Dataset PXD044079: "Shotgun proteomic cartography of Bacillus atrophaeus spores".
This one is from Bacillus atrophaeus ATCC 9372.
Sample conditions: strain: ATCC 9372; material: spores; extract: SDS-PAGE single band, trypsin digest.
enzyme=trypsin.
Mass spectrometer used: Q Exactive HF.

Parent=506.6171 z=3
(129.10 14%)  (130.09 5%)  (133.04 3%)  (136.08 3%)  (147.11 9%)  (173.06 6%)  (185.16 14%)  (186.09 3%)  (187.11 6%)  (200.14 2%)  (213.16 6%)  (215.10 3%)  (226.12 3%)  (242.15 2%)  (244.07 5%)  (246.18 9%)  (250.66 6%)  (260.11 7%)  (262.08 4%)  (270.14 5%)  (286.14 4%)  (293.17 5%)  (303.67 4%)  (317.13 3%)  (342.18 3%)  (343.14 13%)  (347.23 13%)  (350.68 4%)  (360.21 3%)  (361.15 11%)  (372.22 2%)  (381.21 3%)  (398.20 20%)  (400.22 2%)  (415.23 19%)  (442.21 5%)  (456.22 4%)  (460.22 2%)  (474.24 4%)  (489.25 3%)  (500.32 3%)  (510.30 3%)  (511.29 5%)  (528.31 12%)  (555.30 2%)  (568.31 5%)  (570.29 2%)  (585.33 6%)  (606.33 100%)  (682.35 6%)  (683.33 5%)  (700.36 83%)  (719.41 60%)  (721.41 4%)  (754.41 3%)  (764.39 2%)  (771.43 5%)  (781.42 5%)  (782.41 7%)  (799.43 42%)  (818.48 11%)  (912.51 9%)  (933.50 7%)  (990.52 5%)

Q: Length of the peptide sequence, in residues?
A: Peptide length = 14 residues.

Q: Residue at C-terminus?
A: K (lysine).

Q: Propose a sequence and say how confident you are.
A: {"KTANIGDVIVC[Carbamidomethyl]TVK": "99%"}

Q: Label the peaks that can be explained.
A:
mz,ion
147.11,y1+
246.18,y2+
347.23,y3+
606.33,y5+
303.67,y5++
719.41,y6+
360.21,y6++
818.48,y7+
933.50,y8+
415.23,b4+
528.31,b5+
585.33,b6+
293.17,b6++
700.36,b7+
350.68,b7++
799.43,b8+
912.51,b9+
129.10,y1-H2O+
130.09,y1-NH3+
489.25,y4-H2O+
398.20,b4-NH3+
510.30,b5-H2O+
511.29,b5-NH3+
568.31,b6-NH3+
682.35,b7-H2O+
683.33,b7-NH3+
781.42,b8-H2O+
782.41,b8-NH3+
500.32,a5+
771.43,a8+
173.06,int(GD)
185.16,int(VI-CO)
186.09,int(AN)
187.11,int(DV-CO)
213.16,int(VI)
215.10,int(DV)
244.07,int(C[Carbamidomethyl]T-H2O)
260.11,int(VC[Carbamidomethyl])
262.08,int(C[Carbamidomethyl]T)
286.14,int(IGD)
343.14,int(VC[Carbamidomethyl]T-H2O)
361.15,int(VC[Carbamidomethyl]T)
460.22,int(VC[Carbamidomethyl]TV)
474.24,int(IVC[Carbamidomethyl]T)
133.04,imm. C(cam)